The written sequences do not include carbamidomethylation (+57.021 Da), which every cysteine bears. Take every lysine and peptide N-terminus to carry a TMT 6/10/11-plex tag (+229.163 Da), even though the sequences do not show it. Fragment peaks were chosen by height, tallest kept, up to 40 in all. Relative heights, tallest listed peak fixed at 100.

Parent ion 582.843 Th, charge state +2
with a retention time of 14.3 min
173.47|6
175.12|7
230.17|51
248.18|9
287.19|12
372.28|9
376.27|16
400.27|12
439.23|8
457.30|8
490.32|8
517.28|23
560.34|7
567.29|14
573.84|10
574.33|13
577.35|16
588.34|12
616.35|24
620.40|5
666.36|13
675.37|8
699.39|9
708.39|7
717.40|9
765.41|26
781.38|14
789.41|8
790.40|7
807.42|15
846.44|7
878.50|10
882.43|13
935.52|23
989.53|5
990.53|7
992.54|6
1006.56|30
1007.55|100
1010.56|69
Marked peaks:
| m/z | ion |
|---|---|
| 376.27 | y1 |
| 490.32 | y2 |
| 577.35 | y3 |
| 708.39 | y4 |
| 765.41 | y5 |
| 878.50 | y6 |
| 287.19 | b1 |
| 400.27 | b2 |
| 457.30 | b3 |
| 675.37 | b5 |
| 789.41 | b6 |
| 372.28 | a2 |
| 573.84 | precursor-H2O++ |
| 574.33 | precursor-NH3++ |
| 230.17 | tag ion |
Candidates, best first: {"GLGMSNK": "near certain, 99%"}
Mods: only the fixed ones
Matched intensity: 33%
Bond coverage: 6 of 6
Protein match: 6-phosphogluconate dehydrogenase, decarboxylating (CTHT_0060270, G0SEZ8)
Protein positions: 245-251
Neutral mass: 1163.671 Da

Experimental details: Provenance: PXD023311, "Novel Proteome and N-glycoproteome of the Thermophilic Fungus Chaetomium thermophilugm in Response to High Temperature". The sample originates from Thermochaetoides thermophila. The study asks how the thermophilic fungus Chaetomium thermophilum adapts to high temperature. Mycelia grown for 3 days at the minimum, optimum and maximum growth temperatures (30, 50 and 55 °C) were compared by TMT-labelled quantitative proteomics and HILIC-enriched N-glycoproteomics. Sample conditions: strain: CGMCC 3.17990; material: mycelium; medium: CCM medium; time: 3 days growth; temperature: 30, 50 and 55 °C mixed in one TMT set; fraction: 1. Digestion of the proteins employed trypsin. The instrument in this experiment was Q Exactive Plus; ions were fragmented by HCD.